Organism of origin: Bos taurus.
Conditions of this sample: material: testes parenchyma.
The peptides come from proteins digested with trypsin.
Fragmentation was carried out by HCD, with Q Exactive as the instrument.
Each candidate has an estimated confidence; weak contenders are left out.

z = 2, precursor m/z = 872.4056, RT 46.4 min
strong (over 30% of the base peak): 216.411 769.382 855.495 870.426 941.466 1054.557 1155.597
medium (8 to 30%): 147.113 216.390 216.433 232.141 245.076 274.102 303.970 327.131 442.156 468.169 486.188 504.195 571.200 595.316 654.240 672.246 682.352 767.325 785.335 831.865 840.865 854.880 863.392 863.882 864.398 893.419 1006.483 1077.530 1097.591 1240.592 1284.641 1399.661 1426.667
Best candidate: EGSADETLATSSYTVGR (confidence 0.99)
Chemical formula: C71H114N20O31; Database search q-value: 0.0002; Observed mass: 1742.797 Da
Peak identities:
232.141: y(2)
245.076: DE internal
274.102: b(3)
327.131: b(4)-18
442.156: b(5)-18
571.200: b(6)-18
595.316: y(5)
672.246: b(7)-18
682.352: y(6)
769.382: y(7)
785.335: b(8)-18
863.392: prec-18^2+
863.882: prec-17^2+
870.426: y(8)
941.466: y(9)
1054.557: y(10)
1155.597: y(11)
1284.641: y(12)
1399.661: y(13)